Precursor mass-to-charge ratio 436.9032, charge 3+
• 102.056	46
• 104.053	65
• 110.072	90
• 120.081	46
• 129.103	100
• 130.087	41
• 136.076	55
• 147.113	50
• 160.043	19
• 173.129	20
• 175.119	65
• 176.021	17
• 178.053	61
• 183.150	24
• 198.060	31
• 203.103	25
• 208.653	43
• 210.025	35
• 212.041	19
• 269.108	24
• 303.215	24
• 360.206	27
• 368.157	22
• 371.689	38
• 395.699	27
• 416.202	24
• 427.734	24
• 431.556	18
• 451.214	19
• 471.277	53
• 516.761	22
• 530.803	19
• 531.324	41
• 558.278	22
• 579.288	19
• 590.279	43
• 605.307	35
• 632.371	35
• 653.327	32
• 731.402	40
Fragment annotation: y1 +R (175.119), y2 +K (303.215), y3²⁺ +L (208.653), y4 +D (531.324), y6 +AE (731.402), y8²⁺ +PL (471.277), y9³⁺ +H (360.206), b3 +TEH (368.157), y9-H2O²⁺ (530.803), a2 (203.103), E immonium (102.056), H immonium (110.072)
Ranked matches:
#1 TEHPLAEDLKR - 99%
Modified residues: none | Formula: C56H93N17O19 | Monoisotopic mass: 1307.6834 Da

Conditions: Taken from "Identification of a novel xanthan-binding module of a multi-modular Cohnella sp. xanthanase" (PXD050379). Material from Cohnella sp. was analysed. Recorded for this sample: strain: 56 VKM B-36720; genome: JAZDQE000000000; material: culture supernatant (secretome); extract: in-gel tryptic digest. Digestion protease: trypsin. Run on Q Exactive HF, fragmented with HCD.